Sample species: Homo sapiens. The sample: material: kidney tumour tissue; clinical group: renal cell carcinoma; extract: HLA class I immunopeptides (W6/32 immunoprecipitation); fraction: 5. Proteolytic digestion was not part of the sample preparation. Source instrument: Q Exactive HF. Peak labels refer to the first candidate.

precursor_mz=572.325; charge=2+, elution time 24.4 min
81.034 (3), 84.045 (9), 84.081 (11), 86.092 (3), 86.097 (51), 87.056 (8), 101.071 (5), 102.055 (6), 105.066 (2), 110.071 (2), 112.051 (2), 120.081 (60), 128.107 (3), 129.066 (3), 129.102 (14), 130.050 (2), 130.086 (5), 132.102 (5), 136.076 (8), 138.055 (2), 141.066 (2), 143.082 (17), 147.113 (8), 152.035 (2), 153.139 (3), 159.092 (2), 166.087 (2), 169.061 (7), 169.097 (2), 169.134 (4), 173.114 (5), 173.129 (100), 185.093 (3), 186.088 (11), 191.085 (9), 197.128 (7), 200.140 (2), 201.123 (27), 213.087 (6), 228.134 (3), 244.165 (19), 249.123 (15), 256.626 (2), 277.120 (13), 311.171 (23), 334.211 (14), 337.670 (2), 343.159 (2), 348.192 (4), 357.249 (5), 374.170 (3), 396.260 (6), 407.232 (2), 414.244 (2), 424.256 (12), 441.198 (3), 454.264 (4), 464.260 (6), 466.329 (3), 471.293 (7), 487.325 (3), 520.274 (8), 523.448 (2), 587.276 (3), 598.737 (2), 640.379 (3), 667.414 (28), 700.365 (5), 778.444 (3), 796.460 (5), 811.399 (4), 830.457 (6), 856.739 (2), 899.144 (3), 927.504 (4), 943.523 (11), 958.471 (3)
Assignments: 147.11 is y1 +K; 244.17 is y2 +P; 357.25 is y3 +L; 471.29 is y4 +N; 667.41 is y6 +PV; 334.21 is y6 2+; 796.46 is y7 +E; 943.52 is y8 +F; 201.12 is b2 +SI; 348.19 is b3 +F; 129.10 is y1-H2O; 130.09 is y1-NH3; 454.26 is y4-NH3; 778.44 is y7-H2O; 173.13 is a2; 169.13 is int. PV-CO; 197.13 is int. PV; 200.14 is int. NL-CO; 228.13 is int. NL; 249.12 is int. FE-CO; 277.12 is int. FE; 311.17 is int. PVN; 374.17 is int. FEP; 424.26 is int. PVNL; 84.05 is immonium E-H2O; 84.08 is immonium K-NH3; 86.10 is immonium L/I; 87.06 is immonium N; 102.06 is immonium E; 120.08 is immonium F
Leading candidate: SIFEPVNLPK
Reliability: firm, 99%
Competing matches: none
Chemical formula: C54H86N12O15
Explained intensity: 72%
Taxon: Homo sapiens
Neutral mass: 1142.635 Da
Residues the ladder does not order: S1-I2, P5-V6